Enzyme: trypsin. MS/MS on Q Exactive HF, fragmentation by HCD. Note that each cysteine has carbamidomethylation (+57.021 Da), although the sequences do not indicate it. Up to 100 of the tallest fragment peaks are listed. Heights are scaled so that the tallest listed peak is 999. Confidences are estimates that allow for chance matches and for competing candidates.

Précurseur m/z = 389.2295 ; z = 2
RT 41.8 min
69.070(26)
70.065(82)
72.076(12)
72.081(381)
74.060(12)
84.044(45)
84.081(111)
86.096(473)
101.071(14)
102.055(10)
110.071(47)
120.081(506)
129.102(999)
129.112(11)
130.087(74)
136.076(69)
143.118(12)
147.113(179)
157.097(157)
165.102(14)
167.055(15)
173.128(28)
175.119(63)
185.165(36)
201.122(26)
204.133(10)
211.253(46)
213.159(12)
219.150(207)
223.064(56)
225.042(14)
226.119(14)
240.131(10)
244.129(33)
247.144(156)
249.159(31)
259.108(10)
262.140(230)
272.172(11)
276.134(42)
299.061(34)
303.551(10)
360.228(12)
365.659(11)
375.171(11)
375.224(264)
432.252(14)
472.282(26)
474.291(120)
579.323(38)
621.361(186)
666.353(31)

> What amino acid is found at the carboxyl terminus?
That is lysine (K).

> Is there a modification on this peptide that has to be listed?
Yes, it has deamidation on N6.

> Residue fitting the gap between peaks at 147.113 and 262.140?
A residue mass of 115.027, that of asparagine (N) with deamidation, matches the observed gap of 115.027.

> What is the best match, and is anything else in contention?
GVFVLN[Deamidated]K
Confidence: firm

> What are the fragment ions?
| m/z | ion |
|---|---|
| 72.081 | imm. V |
| 84.081 | imm. K-NH3 |
| 86.096 | imm. L/I |
| 120.081 | imm. F |
| 129.102 | a2 |
| 130.087 | y1-NH3 |
| 147.113 | y1 |
| 157.097 | b2 |
| 185.165 | internal VL-CO |
| 213.159 | internal VL |
| 219.150 | internal VF-CO |
| 244.129 | y2-H2O |
| 247.144 | internal VF |
| 262.140 | y2 |
| 360.228 | internal FVL |
| 375.224 | y3 |
| 474.291 | y4 |
| 621.361 | y5 |